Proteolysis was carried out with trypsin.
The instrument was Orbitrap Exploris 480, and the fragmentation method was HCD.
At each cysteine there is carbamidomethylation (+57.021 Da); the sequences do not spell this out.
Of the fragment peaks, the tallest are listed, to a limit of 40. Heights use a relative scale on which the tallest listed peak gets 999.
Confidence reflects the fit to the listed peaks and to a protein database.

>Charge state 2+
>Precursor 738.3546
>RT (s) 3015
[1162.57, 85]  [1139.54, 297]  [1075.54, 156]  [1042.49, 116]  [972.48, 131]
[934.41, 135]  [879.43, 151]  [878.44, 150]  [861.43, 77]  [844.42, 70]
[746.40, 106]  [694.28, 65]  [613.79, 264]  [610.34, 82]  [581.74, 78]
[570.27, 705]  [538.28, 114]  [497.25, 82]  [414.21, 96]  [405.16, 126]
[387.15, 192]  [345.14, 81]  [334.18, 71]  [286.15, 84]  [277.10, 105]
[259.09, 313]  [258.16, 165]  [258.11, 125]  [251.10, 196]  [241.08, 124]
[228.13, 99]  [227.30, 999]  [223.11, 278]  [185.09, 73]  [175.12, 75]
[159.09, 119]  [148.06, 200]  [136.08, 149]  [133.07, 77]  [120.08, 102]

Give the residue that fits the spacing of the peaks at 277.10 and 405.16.
The difference is 128.06, which corresponds to glutamine (Q), residue mass 128.06.

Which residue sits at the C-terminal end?
Glutamate [E].

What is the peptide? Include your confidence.
WVQTLSEQVQEE
Certainty: 0.99
Next best: n/a

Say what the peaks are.
y1 (148.06), imm W (159.09), a2 (258.16), y2-H2O (259.09), y2 (277.10), b2 (286.15), internal SEQ (345.14), y3-H2O (387.15), y3 (405.16), b3 (414.21), b4-H2O (497.25), b5-H2O (610.34), b7 (844.42), b8 (972.48)

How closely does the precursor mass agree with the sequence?
The m/z should be 738.3543 in theory, so the error is +0.4 ppm.

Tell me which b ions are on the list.
b2, b3, b7 and b8.

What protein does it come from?
Apolipoprotein E (APOE, P02649), residues 57 to 68.

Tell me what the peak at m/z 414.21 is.
Peak m/z 414.21 -> b3: the first 3 residues (WVQ), charge 1+.